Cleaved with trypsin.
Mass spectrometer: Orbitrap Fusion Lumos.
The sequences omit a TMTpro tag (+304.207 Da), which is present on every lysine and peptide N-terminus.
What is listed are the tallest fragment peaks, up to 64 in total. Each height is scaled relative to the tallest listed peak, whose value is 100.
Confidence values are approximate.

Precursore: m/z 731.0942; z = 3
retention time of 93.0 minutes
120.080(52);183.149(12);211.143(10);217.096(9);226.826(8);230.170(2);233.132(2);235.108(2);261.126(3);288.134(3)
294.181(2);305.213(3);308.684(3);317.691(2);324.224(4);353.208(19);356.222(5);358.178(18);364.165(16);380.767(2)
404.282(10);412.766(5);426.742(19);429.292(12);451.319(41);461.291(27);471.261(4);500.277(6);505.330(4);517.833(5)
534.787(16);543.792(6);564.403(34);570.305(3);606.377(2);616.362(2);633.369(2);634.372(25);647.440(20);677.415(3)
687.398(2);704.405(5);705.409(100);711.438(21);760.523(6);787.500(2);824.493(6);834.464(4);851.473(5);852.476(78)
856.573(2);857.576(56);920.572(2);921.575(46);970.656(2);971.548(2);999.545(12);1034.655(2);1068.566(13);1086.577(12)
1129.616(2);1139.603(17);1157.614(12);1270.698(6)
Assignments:
451.32 y1
564.40 y2
711.44 y3
356.22 y3 2+
412.77 y4 2+
921.58 y5
461.29 y5 2+
1034.66 y6
517.83 y6 2+
404.28 b1
505.33 b2
634.37 b3
705.41 b4
852.48 b5
999.55 b6
1086.58 b7
1157.61 b8
1270.70 b9
647.44 y3-CH4SO
324.22 y3-CH4SO 2+
760.52 y4-CH4SO
380.77 y4-CH4SO 2+
857.58 y5-CH4SO
429.29 y5-CH4SO 2+
970.66 y6-CH4SO
616.36 b3-H2O
687.40 b4-H2O
834.46 b5-H2O
1068.57 b7-H2O
1139.60 b8-H2O
606.38 a3
677.42 a4
971.55 a6
1129.62 a8
183.15 int LP-CO
211.14 int LP
217.10 int FS-H2O
233.13 int LM(+15.99)-CO
235.11 int FS
261.13 int LM(+15.99)
358.18 int PLM(+15.99)
471.26 int LPLM(+15.99)
120.08 imm. F
305.21 tag ion
Sequences that fit:
1. VTEAFFSALPLM(+15.99)LK	99%
Formula: C91[13C]14H169N17[15N]4O26S | Monoisotopic mass: 2190.2619 Da | Error: -0.5 ppm | Explained intensity: 84% | Bond coverage: 13 of 13 | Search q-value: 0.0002 | Observed mass: 2190.261 Da | Stretches of unproven order: none